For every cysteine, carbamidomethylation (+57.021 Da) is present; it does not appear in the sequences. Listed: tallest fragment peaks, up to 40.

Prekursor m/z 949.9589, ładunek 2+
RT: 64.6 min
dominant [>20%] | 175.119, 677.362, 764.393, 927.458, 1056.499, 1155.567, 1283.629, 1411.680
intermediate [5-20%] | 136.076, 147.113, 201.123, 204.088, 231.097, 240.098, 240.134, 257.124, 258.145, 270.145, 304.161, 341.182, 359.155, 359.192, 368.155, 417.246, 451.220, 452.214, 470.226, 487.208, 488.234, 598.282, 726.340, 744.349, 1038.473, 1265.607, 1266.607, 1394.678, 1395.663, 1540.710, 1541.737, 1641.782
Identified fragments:
| m/z | ion |
|---|---|
| 175.119 | y1 +R |
| 304.161 | y2 +E |
| 417.246 | y3 +L |
| 677.362 | y5 +PY |
| 764.393 | y6 +S |
| 927.458 | y7 +Y |
| 1056.499 | y8 +E |
| 1155.567 | y9 +V |
| 1283.629 | y10 +Q |
| 1411.680 | y11 +Q |
| 1641.782 | y13 +TE |
| 258.145 | b3 +ASV |
| 359.192 | b4 +T |
| 488.234 | b5 +E |
| 744.349 | b7 +QQ |
| 1265.607 | y10-H2O |
| 1266.607 | y10-NH3 |
| 240.134 | b3-H2O |
| 341.182 | b4-H2O |
| 470.226 | b5-H2O |
| 598.282 | b6-H2O |
| 726.340 | b7-H2O |
| 201.123 | internal VT |
| 231.097 | internal TE |
| 257.124 | internal QQ |
| 359.155 | internal TEQ |
| 136.076 | immonium Y |
Likeliest peptide: ASVTEQQVEYSPYLER (very high)
Modifications: none | Elemental formula: C83H127N21O30 | Theoretical neutral mass: 1897.9058 Da | Matched intensity: 83% | Source protein: Uncharacterized protein (GL50803_0016230, A8BYF7) | Protein positions: 114-129 | Residues whose order the peaks leave open: A1-V3, P12-Y13

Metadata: Source organism: Giardia lamblia ATCC 50803. Experimental condition: material: trophozoite cells; medium: TYI-S-33; strain: WB-C6; genotype: parental, metronidazole sensitive. Protein digestion was performed with trypsin. MS instrument: Q Exactive Plus | fragmentation: HCD.